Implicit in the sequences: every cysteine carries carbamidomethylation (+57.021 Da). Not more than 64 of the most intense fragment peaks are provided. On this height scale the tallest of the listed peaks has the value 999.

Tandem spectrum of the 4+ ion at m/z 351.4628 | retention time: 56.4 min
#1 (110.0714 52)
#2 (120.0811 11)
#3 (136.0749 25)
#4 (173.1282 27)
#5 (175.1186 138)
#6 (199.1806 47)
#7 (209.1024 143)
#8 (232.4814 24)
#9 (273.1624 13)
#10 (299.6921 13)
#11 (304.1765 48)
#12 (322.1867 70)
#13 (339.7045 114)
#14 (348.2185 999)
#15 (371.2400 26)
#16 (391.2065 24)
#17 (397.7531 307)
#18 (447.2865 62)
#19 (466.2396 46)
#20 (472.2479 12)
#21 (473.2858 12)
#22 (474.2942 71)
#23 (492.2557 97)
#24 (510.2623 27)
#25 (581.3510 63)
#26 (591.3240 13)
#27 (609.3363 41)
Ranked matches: {"HAISTVVPARPVR": "99%"}
Mods: none
Formula: C62H107N21O16
Theoretical neutral mass: 1401.8205 Da
Mass error: +1.2 ppm
Bonds covered: 8 of 12
Source protein: RNA-binding protein Hfq (hfq, Q88DD3)
Protein's organism: Pseudomonas putida
Precursor neutral mass: 1401.822 Da
Residues whose order the peaks leave open: H1-A2, S4-T5, A9-R10, P11-V12
Annotated peaks:
mz,ion
175.1186,y1
371.2400,y3
299.6921,y5^2
348.2185,y6^2
232.4814,y6^3
397.7531,y7^2
447.2865,y8^2
209.1024,b2
322.1867,b3
510.2623,b5
609.3363,b6
581.3510,y5-17
339.7045,y6-17^2
304.1765,b3-18
391.2065,b4-18
492.2557,b5-18
591.3240,b6-18
110.0714,H immonium

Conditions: Sample organism: Pseudomonas putida KT2440. Sample details: strain: PaW85 (KT2440 isogenic); material: whole cells; genotype: wild type; medium: M9 glucose + casamino acids; time: mid-log phase. Enzyme used for proteolysis: trypsin. What were the spectra measured on? LTQ Orbitrap XL.